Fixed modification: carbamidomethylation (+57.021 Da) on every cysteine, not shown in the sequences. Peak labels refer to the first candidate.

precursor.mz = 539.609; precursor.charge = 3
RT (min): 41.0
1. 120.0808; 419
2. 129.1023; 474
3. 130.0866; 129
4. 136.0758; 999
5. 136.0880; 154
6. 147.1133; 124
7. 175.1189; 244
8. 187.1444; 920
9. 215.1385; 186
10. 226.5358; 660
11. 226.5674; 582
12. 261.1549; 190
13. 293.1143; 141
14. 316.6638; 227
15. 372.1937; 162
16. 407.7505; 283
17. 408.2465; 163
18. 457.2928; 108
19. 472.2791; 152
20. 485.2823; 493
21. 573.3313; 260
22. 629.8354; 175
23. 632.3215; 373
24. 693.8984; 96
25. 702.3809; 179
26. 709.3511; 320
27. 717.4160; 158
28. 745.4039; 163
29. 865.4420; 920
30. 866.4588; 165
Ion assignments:
147.1133  y1
261.1549  y2
709.3511  y6
372.1937  b4
485.2823  b5
632.3215  b6
316.6638  b6++
745.4039  b7
129.1023  y1-H2O
130.0866  y1-NH3
136.0758  imm. Y
Interpretation: RGGTIM(ox)IYGVYENK
ID confidence: 0.99
Next best: none
PTMs: oxidation on M6; Formula: C71H113N19O22S; Calculated monoisotopic mass: 1615.8028 Da; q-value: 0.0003; Observed mass: 1615.805 Da; Residues whose order the peaks leave open: R1-T4, G9-E12

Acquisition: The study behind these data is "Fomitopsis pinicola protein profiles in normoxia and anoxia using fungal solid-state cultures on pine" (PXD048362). organism=Fomitopsis pinicola. Enzyme: trypsin. Run on Orbitrap Exploris 480.